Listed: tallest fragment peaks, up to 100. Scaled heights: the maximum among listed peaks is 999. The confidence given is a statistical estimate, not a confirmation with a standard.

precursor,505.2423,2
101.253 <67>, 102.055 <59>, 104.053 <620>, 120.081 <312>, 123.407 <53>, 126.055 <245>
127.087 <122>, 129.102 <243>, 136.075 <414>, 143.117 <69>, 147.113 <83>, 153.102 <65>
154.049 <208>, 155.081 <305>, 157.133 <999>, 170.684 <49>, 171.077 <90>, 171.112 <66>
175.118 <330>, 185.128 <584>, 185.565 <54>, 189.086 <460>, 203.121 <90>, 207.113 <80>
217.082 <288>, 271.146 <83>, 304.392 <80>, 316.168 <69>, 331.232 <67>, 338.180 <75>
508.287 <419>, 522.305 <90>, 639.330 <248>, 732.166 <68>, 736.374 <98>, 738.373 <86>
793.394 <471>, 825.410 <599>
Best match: SEGPMGLYR, near certain
Share of listed intensity explained: 48% | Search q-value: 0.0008 | Protein: Uncharacterized protein (PCOR1329_LOCUS14853, A0ABN9QTS4) | Order taken from the database: S1-E2, G6-L7
Annotation:
102.055  imm. E
104.053  imm. M
127.087  internal GP-CO
136.075  imm. Y
143.117  internal GL-CO
155.081  internal GP
171.112  internal GL
175.118  y1
189.086  a2
217.082  b2
338.180  y2
508.287  y4
639.330  y5
736.374  y6
793.394  y7

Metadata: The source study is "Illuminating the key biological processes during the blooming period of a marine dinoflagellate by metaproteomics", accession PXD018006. Taxonomy: Prorocentrum donghaiense. Trypsin digestion, Strata-X C18 desalting, high-pH reversed-phase fractionation into 10 fractions, each analysed twice by nano-LC-MS/MS on a Q Exactive HF, data-dependent top-30 acquisition, label-free. Conditions of this sample: material: cells (field phytoplankton); setting: coastal sea, dinoflagellate bloom area; extract: tryptic peptides, high-pH reversed-phase fraction. Proteolysis was carried out with trypsin. MS/MS on Q Exactive HF, fragmentation by HCD.